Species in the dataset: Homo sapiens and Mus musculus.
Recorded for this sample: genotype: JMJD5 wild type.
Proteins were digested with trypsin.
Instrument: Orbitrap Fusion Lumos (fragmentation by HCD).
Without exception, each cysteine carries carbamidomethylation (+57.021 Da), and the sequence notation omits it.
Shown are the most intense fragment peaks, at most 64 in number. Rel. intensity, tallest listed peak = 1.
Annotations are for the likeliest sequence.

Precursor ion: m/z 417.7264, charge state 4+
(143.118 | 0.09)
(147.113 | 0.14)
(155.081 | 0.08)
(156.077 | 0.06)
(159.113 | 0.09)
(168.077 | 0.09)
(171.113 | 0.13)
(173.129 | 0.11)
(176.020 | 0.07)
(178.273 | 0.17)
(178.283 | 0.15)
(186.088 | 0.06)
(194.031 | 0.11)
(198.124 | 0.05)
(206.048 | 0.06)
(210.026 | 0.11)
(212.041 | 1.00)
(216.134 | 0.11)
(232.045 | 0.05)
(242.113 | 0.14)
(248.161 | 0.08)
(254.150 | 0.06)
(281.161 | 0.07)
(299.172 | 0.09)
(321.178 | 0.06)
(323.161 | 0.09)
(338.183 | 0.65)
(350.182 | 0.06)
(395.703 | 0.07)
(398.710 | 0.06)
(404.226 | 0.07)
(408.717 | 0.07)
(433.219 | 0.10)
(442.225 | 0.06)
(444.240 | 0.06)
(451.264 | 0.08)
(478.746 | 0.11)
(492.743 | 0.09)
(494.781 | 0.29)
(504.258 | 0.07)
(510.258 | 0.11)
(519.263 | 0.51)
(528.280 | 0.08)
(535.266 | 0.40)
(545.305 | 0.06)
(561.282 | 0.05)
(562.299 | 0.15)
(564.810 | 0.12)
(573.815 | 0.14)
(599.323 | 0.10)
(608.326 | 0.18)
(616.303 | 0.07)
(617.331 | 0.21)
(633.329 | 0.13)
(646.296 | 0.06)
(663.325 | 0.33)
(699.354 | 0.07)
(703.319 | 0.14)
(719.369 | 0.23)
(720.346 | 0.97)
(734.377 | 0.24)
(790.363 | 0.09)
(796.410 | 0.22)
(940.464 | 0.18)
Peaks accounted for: no ion series assigned
Top candidate: unassigned
Neutral mass: 1666.876 Da